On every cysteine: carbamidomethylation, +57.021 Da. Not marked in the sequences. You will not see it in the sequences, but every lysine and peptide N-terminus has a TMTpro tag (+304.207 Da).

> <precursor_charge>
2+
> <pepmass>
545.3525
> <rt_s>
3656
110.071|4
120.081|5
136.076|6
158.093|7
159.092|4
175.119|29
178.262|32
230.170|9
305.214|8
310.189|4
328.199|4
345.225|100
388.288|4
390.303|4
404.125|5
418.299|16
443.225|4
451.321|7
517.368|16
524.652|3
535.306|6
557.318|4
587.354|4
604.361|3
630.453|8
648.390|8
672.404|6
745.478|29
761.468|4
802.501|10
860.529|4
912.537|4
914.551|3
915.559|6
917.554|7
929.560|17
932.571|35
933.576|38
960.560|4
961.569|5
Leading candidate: LVIDGLR, probability 0.85; IVIDGLR, probability 0.15
Modifications: only the fixed ones
Formula: C43[13C]7H89N11[15N]2O13
Calculated monoisotopic mass: 1088.6878 Da
Precursor mass error: +2.4 ppm
Bond coverage: 6 of 6
Precursor neutral mass: 1088.690 Da
Residues whose order the peaks leave open: none
Matched peaks under the best match: 158.093 is y1-17, 175.119 is y1, 305.214 is whole tag, 328.199 is y3-17, 345.225 is y3, 390.303 is a1, 418.299 is b1, 443.225 is y4-17, 517.368 is b2, 630.453 is b3, 672.404 is y6, 745.478 is b4, 802.501 is b5

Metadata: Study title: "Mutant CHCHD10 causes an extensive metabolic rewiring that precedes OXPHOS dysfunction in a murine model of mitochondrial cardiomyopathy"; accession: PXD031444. The material is from Mus musculus. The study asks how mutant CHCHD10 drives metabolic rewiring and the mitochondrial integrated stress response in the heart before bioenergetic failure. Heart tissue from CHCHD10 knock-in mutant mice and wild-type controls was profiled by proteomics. Recorded for this sample: material: heart. Proteolysis: trypsin. How were the spectra acquired? On Orbitrap Fusion Lumos, using HCD.